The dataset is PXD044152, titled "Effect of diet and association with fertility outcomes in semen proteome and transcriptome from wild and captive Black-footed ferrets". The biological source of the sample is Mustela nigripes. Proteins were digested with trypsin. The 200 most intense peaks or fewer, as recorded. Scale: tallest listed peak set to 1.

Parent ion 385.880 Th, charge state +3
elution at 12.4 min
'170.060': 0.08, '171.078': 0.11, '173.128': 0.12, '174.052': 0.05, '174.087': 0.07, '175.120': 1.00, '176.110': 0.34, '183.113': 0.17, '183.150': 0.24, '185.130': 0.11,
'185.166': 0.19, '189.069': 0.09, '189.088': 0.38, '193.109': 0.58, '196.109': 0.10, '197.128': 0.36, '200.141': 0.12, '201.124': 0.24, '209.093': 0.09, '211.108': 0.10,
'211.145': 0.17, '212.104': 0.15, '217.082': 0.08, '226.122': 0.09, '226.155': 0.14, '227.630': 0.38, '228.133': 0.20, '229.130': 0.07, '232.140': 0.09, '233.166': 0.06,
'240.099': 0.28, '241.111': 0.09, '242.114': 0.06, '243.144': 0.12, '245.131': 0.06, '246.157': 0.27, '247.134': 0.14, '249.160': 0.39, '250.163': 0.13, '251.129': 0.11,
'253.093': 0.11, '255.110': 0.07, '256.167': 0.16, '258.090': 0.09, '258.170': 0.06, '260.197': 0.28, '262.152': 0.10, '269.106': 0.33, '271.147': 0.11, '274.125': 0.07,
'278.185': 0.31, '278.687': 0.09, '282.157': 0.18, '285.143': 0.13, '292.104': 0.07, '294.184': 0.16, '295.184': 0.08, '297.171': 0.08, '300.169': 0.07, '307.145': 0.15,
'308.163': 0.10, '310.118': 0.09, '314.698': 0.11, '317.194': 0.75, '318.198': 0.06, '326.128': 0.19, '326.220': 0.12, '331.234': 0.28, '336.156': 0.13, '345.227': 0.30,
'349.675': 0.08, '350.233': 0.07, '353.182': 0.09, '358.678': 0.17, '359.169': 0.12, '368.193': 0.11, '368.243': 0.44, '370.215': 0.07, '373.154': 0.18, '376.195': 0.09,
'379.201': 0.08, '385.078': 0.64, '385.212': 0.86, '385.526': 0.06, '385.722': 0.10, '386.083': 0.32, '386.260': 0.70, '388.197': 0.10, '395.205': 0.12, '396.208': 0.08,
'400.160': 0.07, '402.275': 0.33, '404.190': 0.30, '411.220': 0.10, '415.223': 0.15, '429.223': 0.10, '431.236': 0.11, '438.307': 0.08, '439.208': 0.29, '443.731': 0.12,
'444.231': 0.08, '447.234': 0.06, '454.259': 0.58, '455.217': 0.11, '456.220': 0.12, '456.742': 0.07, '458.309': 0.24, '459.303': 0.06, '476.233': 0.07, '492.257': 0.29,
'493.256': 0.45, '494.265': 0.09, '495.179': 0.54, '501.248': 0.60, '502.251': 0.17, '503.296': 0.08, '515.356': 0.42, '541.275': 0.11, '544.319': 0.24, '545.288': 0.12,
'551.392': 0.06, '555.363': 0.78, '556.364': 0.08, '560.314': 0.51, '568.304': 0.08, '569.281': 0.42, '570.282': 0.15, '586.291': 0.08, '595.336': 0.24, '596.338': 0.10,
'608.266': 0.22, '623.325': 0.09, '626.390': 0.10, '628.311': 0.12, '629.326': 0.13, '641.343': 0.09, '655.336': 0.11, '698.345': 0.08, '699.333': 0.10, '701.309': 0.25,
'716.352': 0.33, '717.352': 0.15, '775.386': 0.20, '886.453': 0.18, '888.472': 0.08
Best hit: APVIFSHSAAR (probable)
Matched intensity: 11%
Bond coverage: 7 of 10
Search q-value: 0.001
Measured neutral mass: 1154.618 Da
Peak annotations: y1 at 175.120, y2-NH3 at 229.130, y2 at 246.157, y5 2+ at 271.147, y3-NH3 at 300.169, y3 at 317.194, y3 isotope at 318.198, y7 2+ at 388.197, b8-H2O 2+ at 411.220, y6 at 628.311, y7 at 775.386, y8 at 888.472
Further peaks fit a co-eluting peptide: HMGLFDHAAR, charge 3, m/z 385.52; its peaks: b2 at 269.106, b3 at 326.128, y5 at 569.281, b6 at 701.309, y6 at 716.352, y8 at 886.453